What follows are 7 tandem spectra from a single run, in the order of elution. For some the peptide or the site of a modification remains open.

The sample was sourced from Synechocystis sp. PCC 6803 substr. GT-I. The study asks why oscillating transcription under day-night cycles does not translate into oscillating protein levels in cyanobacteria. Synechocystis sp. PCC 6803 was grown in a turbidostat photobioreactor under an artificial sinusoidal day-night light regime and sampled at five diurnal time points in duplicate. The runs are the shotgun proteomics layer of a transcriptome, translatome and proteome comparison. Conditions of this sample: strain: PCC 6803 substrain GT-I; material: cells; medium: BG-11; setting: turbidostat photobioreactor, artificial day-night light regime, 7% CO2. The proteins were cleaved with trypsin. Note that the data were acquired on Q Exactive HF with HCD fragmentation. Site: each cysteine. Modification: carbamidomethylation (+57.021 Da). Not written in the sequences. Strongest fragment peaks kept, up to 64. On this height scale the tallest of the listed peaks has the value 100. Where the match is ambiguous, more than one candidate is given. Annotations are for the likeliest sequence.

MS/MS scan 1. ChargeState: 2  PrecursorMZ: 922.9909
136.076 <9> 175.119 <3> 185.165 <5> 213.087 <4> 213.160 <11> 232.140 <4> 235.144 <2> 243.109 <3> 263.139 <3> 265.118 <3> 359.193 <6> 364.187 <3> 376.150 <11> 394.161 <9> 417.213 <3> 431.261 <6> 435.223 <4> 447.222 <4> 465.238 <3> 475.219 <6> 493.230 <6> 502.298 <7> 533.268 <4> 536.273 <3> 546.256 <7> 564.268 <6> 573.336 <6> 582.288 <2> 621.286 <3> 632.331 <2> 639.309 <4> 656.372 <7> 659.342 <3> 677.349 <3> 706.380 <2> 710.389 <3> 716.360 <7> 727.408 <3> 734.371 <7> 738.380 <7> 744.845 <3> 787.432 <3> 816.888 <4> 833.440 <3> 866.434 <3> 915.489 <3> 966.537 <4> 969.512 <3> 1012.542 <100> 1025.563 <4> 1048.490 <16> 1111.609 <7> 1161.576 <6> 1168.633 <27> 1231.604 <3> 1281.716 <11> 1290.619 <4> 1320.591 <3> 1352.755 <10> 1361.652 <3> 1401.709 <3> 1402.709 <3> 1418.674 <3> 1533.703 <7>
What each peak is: 431.261 = y4; 502.298 = y5; 573.336 = y6; 787.432 = y8; 915.489 = y10; 1012.542 = y11; 1111.609 = y12; 1168.633 = y13; 1281.716 = y14; 1352.755 = y15; 394.161 = b3; 493.230 = b4; 564.268 = b5; 677.349 = b6; 734.371 = b7; 833.440 = b8; 213.087 = b2-H2O; 376.150 = b3-H2O; 475.219 = b4-H2O; 546.256 = b5-H2O; 659.342 = b6-H2O; 716.360 = b7-H2O; 969.512 = b10-H2O; 465.238 = a4; 536.273 = a5; 706.380 = a7; 235.144 = int. YV-CO; 263.139 = int. YV; 265.118 = int. TY; 364.187 = int. TYV; 435.223 = int. TYVA; 136.076 = imm(Y)
Likeliest peptide: ETYVALGVPGAS[+27.9949]VAAGVQK 85%

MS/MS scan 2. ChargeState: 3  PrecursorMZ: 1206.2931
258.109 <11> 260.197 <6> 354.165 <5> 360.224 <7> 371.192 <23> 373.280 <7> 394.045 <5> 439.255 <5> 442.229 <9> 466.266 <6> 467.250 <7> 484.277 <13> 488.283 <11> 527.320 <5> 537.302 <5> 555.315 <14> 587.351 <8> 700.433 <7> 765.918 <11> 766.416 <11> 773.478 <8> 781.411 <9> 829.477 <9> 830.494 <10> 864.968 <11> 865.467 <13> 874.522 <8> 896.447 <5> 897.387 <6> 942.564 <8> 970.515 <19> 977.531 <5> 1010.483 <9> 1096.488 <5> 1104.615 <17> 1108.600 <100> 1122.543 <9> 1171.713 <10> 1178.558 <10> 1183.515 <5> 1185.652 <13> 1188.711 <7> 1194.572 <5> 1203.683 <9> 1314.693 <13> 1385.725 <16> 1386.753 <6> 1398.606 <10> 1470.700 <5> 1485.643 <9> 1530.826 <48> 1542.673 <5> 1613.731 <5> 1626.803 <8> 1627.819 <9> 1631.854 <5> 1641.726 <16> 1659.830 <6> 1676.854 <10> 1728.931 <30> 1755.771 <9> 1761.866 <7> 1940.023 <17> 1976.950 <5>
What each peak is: 260.197 = y2; 373.280 = y3; 773.478 = y7; 874.522 = y8; 1104.615 = y10; 1203.683 = y11; 1530.826 = y14; 765.918 = y14^2; 1728.931 = y16; 864.968 = y16^2; 1940.023 = y18; 970.515 = y18^2; 258.109 = b2; 371.192 = b3; 484.277 = b4; 555.315 = b5; 781.411 = b7; 977.531 = b9; 1676.854 = b15; 354.165 = b3-NH3; 466.266 = b4-H2O; 467.250 = b4-NH3; 537.302 = b5-H2O; 1659.830 = b15-NH3; 527.320 = a5; 766.416 = y14^2 isotope; 865.467 = y16^2 isotope
Likeliest peptide: QELIAPEPVQTLENNPNPTPTEVTETGTEIIIK picked at isotope +1 99%

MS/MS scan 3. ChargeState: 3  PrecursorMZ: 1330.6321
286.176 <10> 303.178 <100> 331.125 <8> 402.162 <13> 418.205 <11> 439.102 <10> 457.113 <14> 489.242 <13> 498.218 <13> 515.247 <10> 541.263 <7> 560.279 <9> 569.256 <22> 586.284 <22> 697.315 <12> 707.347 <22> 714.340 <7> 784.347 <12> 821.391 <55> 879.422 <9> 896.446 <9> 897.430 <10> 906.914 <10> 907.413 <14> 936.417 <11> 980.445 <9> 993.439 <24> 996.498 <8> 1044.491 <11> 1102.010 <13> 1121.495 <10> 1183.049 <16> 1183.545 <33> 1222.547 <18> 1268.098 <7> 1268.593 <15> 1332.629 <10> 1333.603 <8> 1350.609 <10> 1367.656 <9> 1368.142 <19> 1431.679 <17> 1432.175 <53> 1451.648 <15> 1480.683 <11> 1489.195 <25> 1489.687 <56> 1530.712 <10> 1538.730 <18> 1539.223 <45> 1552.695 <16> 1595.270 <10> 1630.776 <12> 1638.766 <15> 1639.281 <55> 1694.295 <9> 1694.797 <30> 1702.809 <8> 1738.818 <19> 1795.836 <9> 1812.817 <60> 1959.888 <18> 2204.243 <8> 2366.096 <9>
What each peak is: 303.178 = y2; 418.205 = y3; 489.242 = y4; 560.279 = y5; 707.347 = y6; 821.391 = y7; 936.417 = y8; 993.439 = y9; 1121.495 = y10; 1222.547 = y11; 1350.609 = y12; 1451.648 = y13; 1552.695 = y14; 1812.817 = y16; 906.914 = y16^2; 1959.888 = y17; 980.445 = y17^2; 1044.491 = y18^2; 1102.010 = y19^2; 2366.096 = y20; 1183.545 = y20^2; 1268.593 = y22^2; 1332.629 = y23^2; 1368.142 = y24^2; 1432.175 = y26^2; 1489.195 = y27^2; 1538.730 = y28^2; 1595.270 = y29^2; 1638.766 = y30^2; 1702.809 = y31^2; 286.176 = b3; 515.247 = b5; 586.284 = b6; 714.340 = b7; 1480.683 = y27-NH3^2; 1694.295 = y31-NH3^2; 498.218 = b5-NH3; 569.256 = b6-NH3; 697.315 = b7-NH3; 784.347 = b8-NH3; 896.446 = b9-H2O; 897.430 = b9-NH3; 996.498 = b10-NH3; 331.125 = int. TDN; 402.162 = int. TDNA; 907.413 = y16^2 isotope; 1489.687 = y27^2 isotope; 1539.223 = y28^2 isotope; 1639.281 = y30^2 isotope; 1694.797 = y31-NH3^2 isotope
Likeliest peptide: ALTDNAQSLVNGAAQAVYN[+0.9840]KFPYTTQTQGN[+0.9840]NFAADQR 90%

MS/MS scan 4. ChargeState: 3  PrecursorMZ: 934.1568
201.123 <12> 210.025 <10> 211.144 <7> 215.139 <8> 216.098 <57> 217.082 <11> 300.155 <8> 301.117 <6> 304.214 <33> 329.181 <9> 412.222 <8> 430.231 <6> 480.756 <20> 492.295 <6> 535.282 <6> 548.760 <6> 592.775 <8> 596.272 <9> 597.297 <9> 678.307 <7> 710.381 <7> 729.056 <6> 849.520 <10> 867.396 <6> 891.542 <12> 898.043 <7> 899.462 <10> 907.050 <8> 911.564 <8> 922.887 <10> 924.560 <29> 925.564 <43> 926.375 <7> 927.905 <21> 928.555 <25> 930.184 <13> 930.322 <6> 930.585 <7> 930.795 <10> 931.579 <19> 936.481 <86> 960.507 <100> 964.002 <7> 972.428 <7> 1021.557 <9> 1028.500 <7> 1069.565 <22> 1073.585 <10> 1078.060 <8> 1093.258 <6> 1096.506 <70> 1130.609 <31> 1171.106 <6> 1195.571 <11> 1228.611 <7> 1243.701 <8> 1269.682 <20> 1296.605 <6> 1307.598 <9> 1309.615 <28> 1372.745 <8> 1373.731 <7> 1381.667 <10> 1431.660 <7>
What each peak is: 492.295 = y4; 960.507 = y8; 480.756 = y8^2; 1073.585 = y9; 1130.609 = y10; 1243.701 = y11; 1372.745 = y12; 201.123 = b2
Likeliest peptide: SLNETLEAQN[+0.9840]TLLELGIPAYHAFVR 40%; or SLN[+0.9840]ETLEAQNTLLELGIPAYHAFVR 35%; or SLNETLEAQ[+0.9840]NTLLELGIPAYHAFVR 10%

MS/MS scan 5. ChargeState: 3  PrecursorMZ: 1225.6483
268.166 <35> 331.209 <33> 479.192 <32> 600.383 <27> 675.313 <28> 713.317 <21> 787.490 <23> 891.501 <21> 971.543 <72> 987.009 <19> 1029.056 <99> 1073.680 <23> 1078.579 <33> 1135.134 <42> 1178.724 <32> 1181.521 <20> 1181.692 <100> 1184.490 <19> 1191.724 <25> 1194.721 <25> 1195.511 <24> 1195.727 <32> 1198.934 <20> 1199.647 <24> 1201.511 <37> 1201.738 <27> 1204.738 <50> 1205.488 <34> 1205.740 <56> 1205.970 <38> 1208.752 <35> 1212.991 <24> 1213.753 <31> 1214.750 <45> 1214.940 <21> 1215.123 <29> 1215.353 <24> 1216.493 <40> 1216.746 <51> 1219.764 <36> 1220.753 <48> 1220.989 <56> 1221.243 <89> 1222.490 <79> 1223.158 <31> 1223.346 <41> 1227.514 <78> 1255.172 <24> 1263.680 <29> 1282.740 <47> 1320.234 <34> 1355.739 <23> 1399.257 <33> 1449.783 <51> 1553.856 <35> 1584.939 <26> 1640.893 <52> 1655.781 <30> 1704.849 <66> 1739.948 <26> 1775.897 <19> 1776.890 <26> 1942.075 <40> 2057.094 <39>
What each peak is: 1584.939 = y14; 1942.075 = y18; 971.543 = y18^2; 2057.094 = y19; 1029.056 = y19^2; 1078.579 = y20^2; 1135.134 = y21^2; 1199.647 = y22^2; 1263.680 = y23^2; 1320.234 = y24^2; 1355.739 = y25^2; 1399.257 = y26^2; 1449.783 = y27^2; 1255.172 = y23-NH3^2
Likeliest peptide: VTNFDSITSALQELVN[+0.9840]GNADAVINDRPVLLYAIK 90%

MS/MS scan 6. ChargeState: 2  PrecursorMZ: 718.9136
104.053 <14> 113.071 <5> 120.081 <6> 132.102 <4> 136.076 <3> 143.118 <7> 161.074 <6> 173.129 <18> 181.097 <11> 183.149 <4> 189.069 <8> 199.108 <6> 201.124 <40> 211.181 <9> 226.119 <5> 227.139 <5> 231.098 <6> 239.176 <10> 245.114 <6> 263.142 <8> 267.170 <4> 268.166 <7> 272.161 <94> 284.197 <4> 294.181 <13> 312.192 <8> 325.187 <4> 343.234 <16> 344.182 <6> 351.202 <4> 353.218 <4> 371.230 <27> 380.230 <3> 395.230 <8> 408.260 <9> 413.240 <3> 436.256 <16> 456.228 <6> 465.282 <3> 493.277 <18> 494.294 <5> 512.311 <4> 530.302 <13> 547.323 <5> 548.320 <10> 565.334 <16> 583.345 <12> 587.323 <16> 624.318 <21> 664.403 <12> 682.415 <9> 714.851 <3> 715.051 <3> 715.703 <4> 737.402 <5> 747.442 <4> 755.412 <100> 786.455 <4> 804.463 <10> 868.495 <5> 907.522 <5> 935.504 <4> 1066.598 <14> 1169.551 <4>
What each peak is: 132.102 = y1; 263.142 = y2; 530.302 = y5; 587.323 = y6; 755.412 = y8; 868.495 = y9; 1066.598 = y11; 201.124 = b2; 272.161 = b3; 371.230 = b4; 682.415 = b7; 907.522 = b10; 353.218 = b4-H2O; 664.403 = b7-H2O; 173.129 = a2; 343.234 = a4; 161.074 = int. GM-CO; 181.097 = int. PT-H2O; 189.069 = int. GM; 199.108 = int. PT; 226.119 = int. PAG; 268.166 = int. AVP; 294.181 = int. PTI-H2O; 312.192 = int. PTI; 325.187 = int. GPLG; 436.256 = int. PAGPL; 493.277 = int. PAGPLG; 104.053 = imm(M)
Likeliest peptide: TVAVPTIPAGPLGML 99%

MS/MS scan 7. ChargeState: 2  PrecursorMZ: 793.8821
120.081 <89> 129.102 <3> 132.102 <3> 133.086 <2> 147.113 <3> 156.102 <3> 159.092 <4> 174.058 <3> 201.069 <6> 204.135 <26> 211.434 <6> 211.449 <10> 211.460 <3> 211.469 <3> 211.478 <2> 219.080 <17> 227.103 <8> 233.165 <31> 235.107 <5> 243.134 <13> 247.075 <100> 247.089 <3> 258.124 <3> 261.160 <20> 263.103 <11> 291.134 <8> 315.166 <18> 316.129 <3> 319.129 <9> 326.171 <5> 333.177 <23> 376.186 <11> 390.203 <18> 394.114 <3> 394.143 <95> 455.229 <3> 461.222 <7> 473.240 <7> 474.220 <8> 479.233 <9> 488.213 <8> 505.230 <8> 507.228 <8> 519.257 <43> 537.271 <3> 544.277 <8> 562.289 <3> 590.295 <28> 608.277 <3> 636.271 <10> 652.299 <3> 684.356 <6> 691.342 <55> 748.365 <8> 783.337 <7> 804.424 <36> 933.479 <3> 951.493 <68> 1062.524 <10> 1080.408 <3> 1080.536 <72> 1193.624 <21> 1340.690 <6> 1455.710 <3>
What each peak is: 147.113 = y1; 204.135 = y2; 333.177 = y3; 519.257 = y4; 590.295 = y5; 691.342 = y6; 804.424 = y7; 951.493 = y8; 1080.536 = y9; 1193.624 = y10; 1340.690 = y11; 1455.710 = y12; 247.075 = b2; 394.143 = b3; 507.228 = b4; 636.271 = b5; 783.337 = b6; 129.102 = y1-H2O; 315.166 = y3-H2O; 933.479 = y8-H2O; 1062.524 = y9-H2O; 219.080 = a2; 479.233 = a4; 608.277 = a5; 233.165 = int. FL-CO; 235.107 = int. DF-CO; 243.134 = int. LE; 258.124 = int. AW; 261.160 = int. FL; 263.103 = int. DF; 316.129 = int. WE; 376.186 = int. DFL; 390.203 = int. FLE; 488.213 = int. TAWE; 505.230 = int. DFLE; 537.271 = int. FLEF; 120.081 = imm(F); 159.092 = imm(W)
Likeliest peptide: MDFLEFITAWEGK 99%